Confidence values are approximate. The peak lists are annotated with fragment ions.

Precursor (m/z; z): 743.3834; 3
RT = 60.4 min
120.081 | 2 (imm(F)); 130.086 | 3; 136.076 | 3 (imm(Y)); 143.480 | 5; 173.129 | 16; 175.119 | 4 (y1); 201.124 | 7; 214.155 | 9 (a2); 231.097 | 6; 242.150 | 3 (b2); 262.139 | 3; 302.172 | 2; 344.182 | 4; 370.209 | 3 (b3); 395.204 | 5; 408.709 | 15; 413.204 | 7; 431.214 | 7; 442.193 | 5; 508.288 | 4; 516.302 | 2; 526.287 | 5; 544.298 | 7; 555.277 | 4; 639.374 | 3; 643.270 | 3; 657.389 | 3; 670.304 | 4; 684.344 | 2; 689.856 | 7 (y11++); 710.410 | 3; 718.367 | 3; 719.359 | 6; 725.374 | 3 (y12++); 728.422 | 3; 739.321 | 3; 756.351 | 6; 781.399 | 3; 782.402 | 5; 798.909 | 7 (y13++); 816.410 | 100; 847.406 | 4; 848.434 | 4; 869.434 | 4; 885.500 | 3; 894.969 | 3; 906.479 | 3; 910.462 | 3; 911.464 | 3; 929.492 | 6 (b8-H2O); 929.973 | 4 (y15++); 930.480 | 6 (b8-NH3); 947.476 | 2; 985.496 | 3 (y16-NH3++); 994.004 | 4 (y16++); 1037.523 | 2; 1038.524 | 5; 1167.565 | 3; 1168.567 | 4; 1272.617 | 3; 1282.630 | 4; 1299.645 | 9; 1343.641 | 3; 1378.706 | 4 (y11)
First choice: (cam)-AIQYVFAPDVM(ox)EKDFLLR
Est. probability: 35%
Observed mass: 2227.128 Da

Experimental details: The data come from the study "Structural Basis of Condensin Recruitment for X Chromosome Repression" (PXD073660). Sample from Caenorhabditis elegans. Recorded for this sample: treatment: BS3 cross-linking; dose: 0.5 mM BS3; extract: in-gel trypsin digest of cross-linked bands. Proteins were subjected to digestion with trypsin. The instrument was Orbitrap Ascend.